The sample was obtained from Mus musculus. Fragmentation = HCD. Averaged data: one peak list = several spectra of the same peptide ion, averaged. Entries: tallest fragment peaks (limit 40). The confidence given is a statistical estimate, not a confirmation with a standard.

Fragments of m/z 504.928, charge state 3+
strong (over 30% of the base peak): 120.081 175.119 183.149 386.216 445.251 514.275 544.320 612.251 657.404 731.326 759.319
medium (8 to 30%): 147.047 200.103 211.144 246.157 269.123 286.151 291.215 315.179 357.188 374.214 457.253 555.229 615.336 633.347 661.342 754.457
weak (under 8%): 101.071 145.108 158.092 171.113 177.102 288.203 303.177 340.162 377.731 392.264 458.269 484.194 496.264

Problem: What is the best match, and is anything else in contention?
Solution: [iTRAQ4plex]-TS[Phospho]AAGFPLVAAQR
How sure: highly likely

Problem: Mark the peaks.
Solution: 101.07 = Imm-Q, 120.08 = Imm-F, 145.11 = intact tag, 158.09 = y1-NH3, 171.11 = internal VA, 175.12 = y1, 183.15 = internal PL-CO, 200.10 = internal AQ, 211.14 = internal PL, 246.16 = b1, 286.15 = y2-NH3, 303.18 = y2, 315.18 = b2-H3PO4, 357.19 = y3-NH3, 374.21 = y3, 377.73 = y7^2+, 386.22 = b3-H3PO4, 445.25 = y4, 457.25 = b4-H3PO4, 484.19 = b3, 514.28 = b5-H3PO4, 544.32 = y5, 555.23 = b4, 612.25 = b5, 657.40 = y6, 661.34 = b6-H3PO4, 731.33 = a6, 754.46 = y7, 759.32 = b6

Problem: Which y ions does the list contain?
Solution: y1, y2, y3, y4, y5, y6 and y7.

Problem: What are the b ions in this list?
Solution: b1, b3, b4, b5 and b6.

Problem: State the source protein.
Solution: Zinc finger CCCH-type antiviral protein 1 (Zc3hav1, Q3UPF5), residues 349 to 361.

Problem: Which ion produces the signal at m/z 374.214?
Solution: You are looking at y3 at m/z 374.214, which corresponds to the last 3 residues (AQR), charge 1+.